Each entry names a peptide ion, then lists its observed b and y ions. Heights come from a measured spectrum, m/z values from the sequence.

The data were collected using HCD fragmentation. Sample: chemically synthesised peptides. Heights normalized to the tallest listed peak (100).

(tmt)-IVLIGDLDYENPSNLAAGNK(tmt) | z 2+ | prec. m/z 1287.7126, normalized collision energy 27
{343.254, 40} "b_1"
{376.276, 40} "y_1"
{442.323, 60} "b_2"
{547.340, 60} "y_3"
{555.407, 60} "b_3"
{618.377, 40} "y_4"
{668.491, 100} "b_4"
{689.414, 40} "y_5"
{725.512, 20} "b_5"
{840.539, 60} "b_6"
{953.623, 20} "b_7"
{1068.650, 60} "b_8"
{1100.626, 60} "y_9"
{1214.669, 40} "y_10"
{1360.756, 20} "b_10"

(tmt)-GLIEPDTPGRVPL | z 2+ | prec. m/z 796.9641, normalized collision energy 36
{229.155, 27} "y_2"
{287.192, 22} "b_1"
{328.223, 3} "y_3"
{400.276, 51} "b_2"
{476.267, 1} "y_9^2"
{484.324, 3} "y_4"
{513.360, 42} "b_3"
{541.346, 3} "y_5"
{633.356, 50} "b_10^2"
{638.398, 19} "y_6"
{642.402, 73} "b_4"
{682.890, 7} "b_11^2"
{731.417, 6} "b_12^2"
{739.455, 100} "b_5"
{854.482, 79} "b_6"
{951.526, 48} "y_9"
{955.530, 20} "b_7"
{1080.568, 13} "y_10"
{1109.604, 2} "b_9"
{1193.652, 9} "y_11"
{1306.737, 3} "y_12"

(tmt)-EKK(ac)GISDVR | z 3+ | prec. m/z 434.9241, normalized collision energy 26
{175.119, 14} "y_1"
{238.627, 2} "y_4^2"
{274.187, 100} "y_2"
{329.210, 31} "b_3^2"
{357.721, 9} "b_4^2"
{389.214, 13} "y_3"
{408.732, 19} "y_7^2"
{414.263, 3} "b_5^2"
{476.246, 99} "y_4"
{487.308, 47} "b_2"
{589.330, 26} "y_5"
{646.352, 83} "y_6"
{657.413, 5} "b_3"
{714.435, 7} "b_4"
{816.457, 4} "y_7"

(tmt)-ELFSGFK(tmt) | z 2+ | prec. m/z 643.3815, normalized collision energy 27
{359.213, 100} "b_1"
{376.276, 47} "y_1"
{472.297, 78} "b_2"
{523.344, 11} "y_2"
{580.366, 44} "y_3"
{619.365, 64} "b_3"
{667.398, 81} "y_4"
{706.397, 24} "b_4"
{763.419, 8} "b_5"
{814.466, 53} "y_5"
{910.487, 17} "b_6"
{927.550, 42} "y_6"

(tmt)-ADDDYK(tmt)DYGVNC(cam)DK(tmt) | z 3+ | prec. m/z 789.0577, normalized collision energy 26
{301.207, 6} "b_1"
{376.276, 47} "y_1"
{383.192, 1} "y_4^2"
{416.234, 17} "b_2"
{491.303, 4} "y_2"
{531.261, 25} "b_3"
{583.808, 12} "b_6^2"
{641.322, 100} "b_7^2"
{646.288, 43} "b_4"
{651.333, 8} "y_3"
{722.853, 19} "b_8^2"
{751.364, 15} "b_9^2"
{765.376, 21} "y_4"
{778.911, 4} "y_9^2"
{800.898, 21} "b_10^2"
{857.920, 10} "b_11^2"
{860.442, 65} "y_10^2"
{864.445, 4} "y_5"
{917.956, 30} "y_11^2"
{921.466, 11} "y_6"
{937.935, 3} "b_12^2"
{975.469, 17} "y_12^2"
{995.449, 43} "b_13^2"
{1032.983, 6} "y_13^2"
{1084.529, 30} "y_7"
{1199.556, 4} "y_8"
{1281.636, 2} "b_7"

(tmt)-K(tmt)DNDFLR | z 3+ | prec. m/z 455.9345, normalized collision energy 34
{175.119, 32} "y_1"
{288.203, 2} "y_2"
{294.218, 3} "b_1^2"
{351.731, 31} "b_2^2"
{408.753, 5} "b_3^2"
{435.271, 29} "y_3"
{466.266, 100} "b_4^2"
{539.800, 37} "b_5^2"
{550.298, 1} "y_4"
{596.342, 21} "b_6^2"
{664.341, 10} "y_5"
{779.368, 2} "y_6"

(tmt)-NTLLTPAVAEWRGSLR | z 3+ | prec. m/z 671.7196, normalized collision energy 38
{175.119, 69} "y_1"
{288.203, 6} "y_2"
{294.682, 3} "y_5^2"
{344.213, 29} "b_1"
{375.235, 5} "y_3"
{387.722, 45} "y_6^2"
{432.257, 26} "y_4"
{445.261, 70} "b_2"
{487.762, 2} "y_8^2"
{537.296, 4} "y_9^2"
{558.345, 92} "b_3"
{588.358, 4} "y_5"
{621.341, 30} "y_11^2"
{671.429, 100} "b_4"
{671.865, 11} "y_12^2"
{772.477, 53} "b_5"
{774.437, 10} "y_6"
{784.949, 9} "y_14^2"
{791.451, 2} "b_12^2"
{835.473, 7} "y_15^2"
{863.478, 5} "b_14^2"
{903.480, 3} "y_7"
{920.020, 9} "b_15^2"
{940.567, 17} "b_7"
{974.517, 5} "y_8"
{1073.585, 4} "y_9"
{1144.622, 3} "y_10"
{1239.715, 4} "b_10"
{1241.675, 18} "y_11"
{1342.723, 5} "y_12"
{1455.807, 3} "y_13"

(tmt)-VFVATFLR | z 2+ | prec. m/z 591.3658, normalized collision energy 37
{175.119, 91} "y_1"
{288.203, 7} "y_2"
{329.239, 58} "b_1"
{435.271, 7} "y_3"
{476.307, 47} "b_2"
{536.319, 8} "y_4"
{575.375, 52} "b_3"
{607.356, 23} "y_5"
{646.413, 70} "b_4"
{706.425, 27} "y_6"
{747.460, 92} "b_5"
{853.493, 100} "y_7"
{894.529, 34} "b_6"
{1007.613, 18} "b_7"

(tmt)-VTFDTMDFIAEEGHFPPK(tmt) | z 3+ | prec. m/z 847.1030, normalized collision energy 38
{237.168, 1} "y_2^2"
{285.694, 3} "y_3^2"
{329.239, 11} "b_1"
{376.276, 77} "y_1"
{430.286, 7} "b_2"
{473.328, 46} "y_2"
{570.381, 100} "y_3"
{577.355, 6} "b_3"
{692.382, 23} "b_4"
{717.450, 20} "y_4"
{793.429, 15} "b_5"
{854.509, 1} "y_5"
{911.530, 2} "y_6"
{911.930, 1} "b_14^2"
{924.470, 6} "b_6"
{1039.497, 46} "b_7"
{1186.565, 27} "b_8"
{1240.652, 1} "y_9"
{1299.649, 10} "b_9"
{1370.686, 6} "b_10"
{1499.729, 4} "b_11"
{1628.771, 2} "b_12"
{1685.793, 3} "b_13"

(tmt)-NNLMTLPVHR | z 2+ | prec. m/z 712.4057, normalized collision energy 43
{175.119, 100} "y_1"
{312.178, 16} "y_2"
{344.213, 35} "b_1"
{458.256, 57} "b_2"
{508.299, 32} "y_4"
{571.340, 42} "b_3"
{702.381, 49} "b_4"
{722.431, 17} "y_6"
{803.428, 64} "b_5"
{853.471, 14} "y_7"
{916.512, 38} "b_6"
{966.555, 13} "y_8"
{1080.598, 19} "y_9"
{1112.634, 9} "b_8"

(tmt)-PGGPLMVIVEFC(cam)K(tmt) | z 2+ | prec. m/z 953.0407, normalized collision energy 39
{376.276, 100} "y_1"
{384.244, 15} "b_2"
{441.266, 27} "b_3"
{536.306, 19} "y_2"
{651.403, 19} "b_5"
{683.375, 19} "y_3"
{782.443, 28} "b_6"
{812.417, 14} "y_4"
{881.512, 25} "b_7"
{911.486, 12} "y_5"
{994.596, 17} "b_8"
{1024.570, 12} "y_6"
{1093.664, 11} "b_9"
{1123.638, 8} "y_7"
{1222.707, 11} "b_10"
{1254.679, 5} "y_8"
{1369.775, 4} "b_11"
{1464.816, 4} "y_10"
{1529.806, 9} "b_12"